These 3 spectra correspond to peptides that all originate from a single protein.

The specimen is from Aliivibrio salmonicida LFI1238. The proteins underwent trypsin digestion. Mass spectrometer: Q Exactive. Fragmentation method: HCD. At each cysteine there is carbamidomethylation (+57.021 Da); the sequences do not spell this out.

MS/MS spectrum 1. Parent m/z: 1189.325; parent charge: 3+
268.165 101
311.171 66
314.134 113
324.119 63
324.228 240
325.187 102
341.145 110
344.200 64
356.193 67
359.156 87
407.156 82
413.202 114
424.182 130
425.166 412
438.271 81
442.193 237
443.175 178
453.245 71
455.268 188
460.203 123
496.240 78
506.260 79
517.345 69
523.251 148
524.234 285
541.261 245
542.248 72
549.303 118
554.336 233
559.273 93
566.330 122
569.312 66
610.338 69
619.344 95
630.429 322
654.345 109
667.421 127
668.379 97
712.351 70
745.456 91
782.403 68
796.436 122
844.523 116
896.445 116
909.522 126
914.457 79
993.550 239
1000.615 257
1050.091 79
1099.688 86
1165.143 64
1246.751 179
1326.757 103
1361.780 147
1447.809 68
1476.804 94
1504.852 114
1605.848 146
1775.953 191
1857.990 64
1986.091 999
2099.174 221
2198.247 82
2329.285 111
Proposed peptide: QTETVLGANPLIMVLPIGIEDDFVGVVDLLTRK
Confidence: very strong
Fragment ions: 1986.091 y18; 630.429 y5; 1000.615 y9; 541.261 b5-H2O; 324.228 internal-PLI; 993.550 y18++; 442.193 b4-H2O; 554.336 internal-PLIMV; 2099.174 y19; 1775.953 y16; 455.268 internal-PLIM; 1246.751 y11; 443.175 b4-NH3; 1361.780 y12; 1605.848 y14; 667.421 internal-PLIMVL; 460.203 b4; 896.445 b9-H2O; 844.523 y7; 2329.285 y21; 341.145 b3-H2O; 654.345 b6-H2O; 1326.757 y24++; 325.187 internal-NPL; 268.165 internal-PIG; 1476.804 y13; 559.273 b5; 745.456 y6; 359.156 b3; 1099.688 y10; 2198.247 y20; 438.271 internal-NPLI; 1050.091 y19++; 914.457 b9; 542.248 b5-NH3; 712.351 b7-NH3; 517.345 y4; 1447.809 y27++; 782.403 b8-H2O; 356.193 internal-LGAN; 344.200 internal-IMV; 1165.143 y21++

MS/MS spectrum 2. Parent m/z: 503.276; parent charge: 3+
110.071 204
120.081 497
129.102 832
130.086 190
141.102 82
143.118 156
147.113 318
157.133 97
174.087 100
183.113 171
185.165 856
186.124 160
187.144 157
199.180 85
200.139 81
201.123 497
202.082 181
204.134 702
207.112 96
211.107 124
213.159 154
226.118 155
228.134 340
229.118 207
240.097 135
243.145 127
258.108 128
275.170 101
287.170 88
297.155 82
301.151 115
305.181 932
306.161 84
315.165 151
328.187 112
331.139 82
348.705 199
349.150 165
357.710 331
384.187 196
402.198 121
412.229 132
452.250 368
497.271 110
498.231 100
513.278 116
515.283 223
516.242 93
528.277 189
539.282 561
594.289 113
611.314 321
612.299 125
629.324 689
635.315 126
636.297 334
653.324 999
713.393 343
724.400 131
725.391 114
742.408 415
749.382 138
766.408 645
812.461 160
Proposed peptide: LNKGDTILNSFTGK
Confidence: very strong
Fragment ions: 653.324 y6; 305.181 y3; 129.102 y1-H2O; 204.134 y2; 629.324 b6; 766.408 y7; 539.282 y5; 120.081 imm(F); 742.408 b7; 452.250 y4; 228.134 b2; 636.297 y6-NH3; 611.314 b6-H2O; 147.113 y1; 130.086 y1-NH3; 528.277 b5; 202.082 internal-NS; 349.150 internal-NSF; 186.124 y2-H2O; 315.165 b6++; 749.382 y7-NH3; 724.400 b7-H2O; 243.145 internal-NK; 635.315 y6-H2O; 612.299 b6-NH3; 211.107 b2-NH3; 402.198 internal-KGDT; 301.151 internal-KGD; 497.271 prec-H2O+++; 174.087 internal-NS-CO; 287.170 y3-H2O; 306.161 b6-H2O++; 331.139 internal-NSF-H2O; 200.139 a2

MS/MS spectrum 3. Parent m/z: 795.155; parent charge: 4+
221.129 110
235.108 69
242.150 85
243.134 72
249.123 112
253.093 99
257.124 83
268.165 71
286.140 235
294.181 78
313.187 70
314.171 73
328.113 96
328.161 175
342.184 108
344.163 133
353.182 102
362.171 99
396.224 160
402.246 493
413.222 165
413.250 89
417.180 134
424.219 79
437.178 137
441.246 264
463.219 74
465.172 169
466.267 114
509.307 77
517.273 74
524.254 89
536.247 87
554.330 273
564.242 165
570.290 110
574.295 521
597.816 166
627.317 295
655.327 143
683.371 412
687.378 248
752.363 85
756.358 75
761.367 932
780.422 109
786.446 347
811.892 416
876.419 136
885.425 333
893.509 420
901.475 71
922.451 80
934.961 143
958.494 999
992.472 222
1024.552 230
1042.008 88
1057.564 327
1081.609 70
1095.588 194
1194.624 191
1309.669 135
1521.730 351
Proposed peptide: AGAQLLEPIMAVDVFTPDDHVGDVIGDLNR
Confidence: very strong
Fragment ions: 958.494 y9; 761.367 y14++; 574.295 y5; 402.246 y3; 893.509 b9; 811.892 y15++; 683.371 b7; 1521.730 y14; 786.446 y7; 885.425 y16++; 1057.564 y10; 627.317 internal-PIMAVD; 554.330 b6; 441.246 b5; 687.378 y6; 286.140 internal-AVD; 1024.552 b10; 992.472 y18++; 1095.588 b11; 1194.624 y11; 328.161 b4; 465.172 internal-PDDH; 597.816 y11++; 413.222 internal-PIMA; 564.242 internal-PDDHV; 934.961 y17++; 655.327 y12++; 876.419 y16-H2O++; 417.180 internal-MAVD; 249.123 internal-FT; 221.129 internal-FT-CO; 780.422 b8; 342.184 internal-PIM; 253.093 internal-DH; 362.171 internal-DVF; 328.113 internal-PDD; 413.250 a5; 1042.008 y19++; 242.150 internal-QL; 752.363 y14-H2O++; 257.124 internal-GAQ; 424.219 b5-NH3; 463.219 internal-DVFT; 517.273 y4; 314.171 internal-VDV; 243.134 internal-LE; 901.475 y8; 313.187 internal-AQL

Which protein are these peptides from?
Elongation factor G (fusA, B6ENH1).

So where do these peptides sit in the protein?
QTETVLGANPLIMVLPIGIEDDFVGVVDLLTRK (147-179), LNKGDTILNSFTGK (332-345), AGAQLLEPIMAVDVFTPDDHVGDVIGDLNR (593-622).

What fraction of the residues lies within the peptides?
The coverage comes to 77 of 694 residues, or 11%.